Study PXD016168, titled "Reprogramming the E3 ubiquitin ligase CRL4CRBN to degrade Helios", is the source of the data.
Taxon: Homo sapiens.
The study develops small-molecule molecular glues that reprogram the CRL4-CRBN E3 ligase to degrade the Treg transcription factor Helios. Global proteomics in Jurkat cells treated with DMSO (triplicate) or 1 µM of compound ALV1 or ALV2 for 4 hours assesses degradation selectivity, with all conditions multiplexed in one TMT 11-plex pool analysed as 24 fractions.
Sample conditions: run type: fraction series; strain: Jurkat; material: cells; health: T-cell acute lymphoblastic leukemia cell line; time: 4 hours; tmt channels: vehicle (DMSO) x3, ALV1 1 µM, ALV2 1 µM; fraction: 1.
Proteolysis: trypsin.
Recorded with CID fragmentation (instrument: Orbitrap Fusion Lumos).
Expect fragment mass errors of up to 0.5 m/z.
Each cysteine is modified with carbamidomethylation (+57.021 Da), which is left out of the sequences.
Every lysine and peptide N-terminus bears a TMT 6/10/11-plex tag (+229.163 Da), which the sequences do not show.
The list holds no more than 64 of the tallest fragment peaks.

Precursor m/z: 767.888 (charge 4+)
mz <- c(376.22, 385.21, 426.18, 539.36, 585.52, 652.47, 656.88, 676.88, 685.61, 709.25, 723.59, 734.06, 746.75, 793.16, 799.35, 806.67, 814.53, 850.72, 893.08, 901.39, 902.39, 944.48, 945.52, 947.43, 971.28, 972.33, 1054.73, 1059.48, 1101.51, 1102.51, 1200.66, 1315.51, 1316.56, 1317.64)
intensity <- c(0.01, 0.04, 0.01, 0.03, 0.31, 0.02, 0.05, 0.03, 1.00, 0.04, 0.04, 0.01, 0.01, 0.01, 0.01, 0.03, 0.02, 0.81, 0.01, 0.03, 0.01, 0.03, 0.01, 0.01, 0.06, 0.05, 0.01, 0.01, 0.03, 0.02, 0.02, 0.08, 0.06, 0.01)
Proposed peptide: YYSEEAEVDLRDPGRDYELYK
Certainty: 99%
Elemental formula: C132[13C]8H208N30[15N]2O45
Share of listed intensity explained: 86%
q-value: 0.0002
From protein: THO complex subunit 5 (THOC5, Q13769)
Position in protein: 36-56
Residues the ladder does not order: Y1-E5, A6-E7, V8-D9, L10-D12, P13-D16, Y17-E18, Y20-K21
Ions assigned: 539.36 = y2+ +YK, 652.47 = y3+ +L, 944.48 = y5+ +YE, 685.61 = y9++, 585.52 = y12+++ +LRD, 656.88 = y14+++ +VD, 723.59 = y16+++ +AE, 901.39 = b5+, 1101.51 = b7+ +AE, 1315.51 = b9+ +VD, 850.72 = b12++ +LRD, 806.67 = b18+++, 902.39 = b5+ iso1, 945.52 = y5+ iso1, 1102.51 = b7+ iso1, 1316.56 = b9+ iso1